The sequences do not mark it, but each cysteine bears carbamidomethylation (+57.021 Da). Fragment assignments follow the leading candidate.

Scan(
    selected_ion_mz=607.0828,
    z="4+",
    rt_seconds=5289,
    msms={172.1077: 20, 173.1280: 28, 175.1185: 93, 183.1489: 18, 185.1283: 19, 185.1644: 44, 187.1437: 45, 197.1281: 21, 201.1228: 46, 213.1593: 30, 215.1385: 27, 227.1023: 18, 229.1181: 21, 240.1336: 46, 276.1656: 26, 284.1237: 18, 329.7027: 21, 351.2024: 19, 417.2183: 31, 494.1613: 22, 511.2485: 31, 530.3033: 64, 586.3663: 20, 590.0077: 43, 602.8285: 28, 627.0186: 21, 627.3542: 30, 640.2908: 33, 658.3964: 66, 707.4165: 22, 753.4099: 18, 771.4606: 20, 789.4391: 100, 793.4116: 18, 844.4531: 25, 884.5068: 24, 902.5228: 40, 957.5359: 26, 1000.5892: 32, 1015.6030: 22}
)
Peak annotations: 175.1185 is y1+, 417.2183 is y3+, 530.3033 is y4+, 658.3964 is y5+, 329.7027 is y5++, 789.4391 is y6+, 902.5228 is y7+, 1015.6030 is y8+, 707.4165 is y12++, 771.4606 is y13++, 884.5068 is y15++, 590.0077 is y15+++, 284.1237 is b3-NH3+, 511.2485 is b5-H2O+, 640.2908 is b6-H2O+, 172.1077 is a2+, 602.8285 is p-NH3++++, 185.1283 is int(LA), 187.1437 is int(TL-CO), 197.1281 is int(TL-H2O), 201.1228 is int(LD-CO), 215.1385 is int(TL), 227.1023 is int(EP), 229.1181 is int(LD)
Peptide candidates:
* QATLDEPEKVDLALIMKLQNR (high, 99%)
Monoisotopic mass: 2424.3046 Da
Backbone bonds with an ion: 10 of 20
Neutral mass: 2424.302 Da
Order not fixed by the main ion series: Q1-E6, P7-E8, V10-A13, Q19-N20

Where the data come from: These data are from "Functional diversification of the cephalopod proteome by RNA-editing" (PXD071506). Organisms in this study: Homo sapiens and Doryteuthis pealeii. Proteins were subjected to digestion with trypsin. The fragmentation method was HCD, and the measurements were made on Orbitrap Exploris 480.